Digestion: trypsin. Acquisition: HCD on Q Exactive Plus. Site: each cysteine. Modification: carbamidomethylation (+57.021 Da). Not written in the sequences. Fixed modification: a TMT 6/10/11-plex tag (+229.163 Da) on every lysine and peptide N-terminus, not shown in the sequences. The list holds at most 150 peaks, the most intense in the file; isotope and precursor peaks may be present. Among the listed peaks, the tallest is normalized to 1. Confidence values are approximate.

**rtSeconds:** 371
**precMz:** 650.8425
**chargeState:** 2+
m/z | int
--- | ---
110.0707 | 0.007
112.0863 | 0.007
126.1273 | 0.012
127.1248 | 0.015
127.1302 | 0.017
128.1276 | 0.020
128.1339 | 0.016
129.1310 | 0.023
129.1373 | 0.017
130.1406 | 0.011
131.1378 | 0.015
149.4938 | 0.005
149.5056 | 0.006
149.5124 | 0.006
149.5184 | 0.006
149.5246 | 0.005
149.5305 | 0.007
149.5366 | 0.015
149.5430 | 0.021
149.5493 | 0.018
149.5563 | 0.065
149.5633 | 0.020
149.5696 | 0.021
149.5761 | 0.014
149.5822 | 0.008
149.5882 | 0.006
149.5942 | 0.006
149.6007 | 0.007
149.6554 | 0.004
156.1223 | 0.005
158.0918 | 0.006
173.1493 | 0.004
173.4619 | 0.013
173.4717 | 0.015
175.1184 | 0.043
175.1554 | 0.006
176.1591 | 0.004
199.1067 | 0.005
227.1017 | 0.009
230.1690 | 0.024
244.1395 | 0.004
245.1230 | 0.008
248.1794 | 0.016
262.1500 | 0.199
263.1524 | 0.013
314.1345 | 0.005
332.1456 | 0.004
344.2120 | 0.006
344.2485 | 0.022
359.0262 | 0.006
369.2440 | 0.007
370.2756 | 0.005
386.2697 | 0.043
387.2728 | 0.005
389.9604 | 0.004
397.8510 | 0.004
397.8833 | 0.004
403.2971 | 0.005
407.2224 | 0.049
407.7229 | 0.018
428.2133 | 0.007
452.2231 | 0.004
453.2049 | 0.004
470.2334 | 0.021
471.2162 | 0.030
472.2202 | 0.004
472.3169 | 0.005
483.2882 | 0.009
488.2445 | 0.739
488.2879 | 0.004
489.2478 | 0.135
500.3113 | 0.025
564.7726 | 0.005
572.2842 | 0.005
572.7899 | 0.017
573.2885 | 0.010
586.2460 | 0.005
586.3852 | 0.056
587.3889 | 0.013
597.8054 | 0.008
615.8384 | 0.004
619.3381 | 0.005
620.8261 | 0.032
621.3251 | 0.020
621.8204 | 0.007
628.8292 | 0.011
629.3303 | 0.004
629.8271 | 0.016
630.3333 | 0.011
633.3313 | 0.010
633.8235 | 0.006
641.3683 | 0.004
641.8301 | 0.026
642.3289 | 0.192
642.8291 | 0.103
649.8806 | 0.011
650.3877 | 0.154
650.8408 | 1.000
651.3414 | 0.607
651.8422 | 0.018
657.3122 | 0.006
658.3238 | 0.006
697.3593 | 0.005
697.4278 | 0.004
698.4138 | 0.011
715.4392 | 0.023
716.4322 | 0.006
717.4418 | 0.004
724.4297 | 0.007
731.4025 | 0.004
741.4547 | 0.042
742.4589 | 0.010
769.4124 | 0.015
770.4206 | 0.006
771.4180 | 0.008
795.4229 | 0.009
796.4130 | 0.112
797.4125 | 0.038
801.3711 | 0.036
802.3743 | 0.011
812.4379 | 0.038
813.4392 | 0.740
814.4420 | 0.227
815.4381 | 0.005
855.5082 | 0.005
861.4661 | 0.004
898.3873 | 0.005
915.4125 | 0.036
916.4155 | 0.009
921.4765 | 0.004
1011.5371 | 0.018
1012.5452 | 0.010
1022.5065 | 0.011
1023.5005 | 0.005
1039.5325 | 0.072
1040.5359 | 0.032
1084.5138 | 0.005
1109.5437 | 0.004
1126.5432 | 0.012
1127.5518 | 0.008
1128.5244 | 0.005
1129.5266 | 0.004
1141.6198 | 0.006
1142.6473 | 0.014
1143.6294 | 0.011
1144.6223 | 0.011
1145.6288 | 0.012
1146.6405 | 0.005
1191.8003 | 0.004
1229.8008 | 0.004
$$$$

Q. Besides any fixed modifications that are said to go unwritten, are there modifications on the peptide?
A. No, none to report.

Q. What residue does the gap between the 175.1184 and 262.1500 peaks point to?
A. With a residue mass of 87.0320, serine (S) matches the gap of 87.0316.

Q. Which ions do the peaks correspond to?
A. Imm-R-NH3 (112.0863) | reporter (126.1273) | reporter (127.1248) | reporter (127.1302) | reporter (128.1276) | reporter (128.1339) | reporter (129.1310) | reporter (129.1373) | reporter (130.1406) | reporter (131.1378) | y1-NH3 (158.0918) | y1 (175.1184) | internal-PT (199.1067) | internal-PE (227.1017) | whole tag (230.1690) | y2-H2O (244.1395) | y2-NH3 (245.1230) | y2 (262.1500) | y2+i (263.1524) | internal-PTD (314.1345) | b1 (386.2697) | b1+i (387.2728) | b5(2+) (407.2224) | b5(2+)+i (407.7229) | y4-H2O (470.2334) | y4-NH3 (471.2162) | y4-NH3+i (472.2202) | a2 (472.3169) | b2-NH3 (483.2882) | y4 (488.2445) | y4+i (489.2478) | b2 (500.3113) | y5-NH3 (586.2460) | parent-H2O(2+) (641.8301) | parent-NH3(2+) (642.3289) | parent-NH3(2+)+i (642.8291) | parent(2+) (650.8408) | parent(2+)+i (651.3414) | parent(2+)+2i (651.8422) | b4 (698.4138) | b5-H2O (795.4229) | b5-NH3 (796.4130) | b5-NH3+i (797.4125) | y7 (801.3711) | y7+i (802.3743) | b5 (813.4392) | b5+i (814.4420) | b5+2i (815.4381) | y8-NH3 (898.3873) | y8 (915.4125) | y8+i (916.4155) | a7 (1011.5371) | a7+i (1012.5452) | b7-NH3 (1022.5065) | b7 (1039.5325) | b7+i (1040.5359) | b8-NH3 (1109.5437)

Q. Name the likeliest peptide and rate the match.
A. RNPTDPESR
ID confidence: 0.99
Also possible: nothing close

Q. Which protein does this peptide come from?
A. Uncharacterized protein (CTHT_0000880, G0RYX1, Chaetomium thermophilum), residues 444 to 452.

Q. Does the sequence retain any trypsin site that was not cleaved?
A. Uncut after R1; total 1.

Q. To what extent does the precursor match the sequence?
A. The theoretical value, m/z 650.8440, yields a relative error of -2.3 ppm.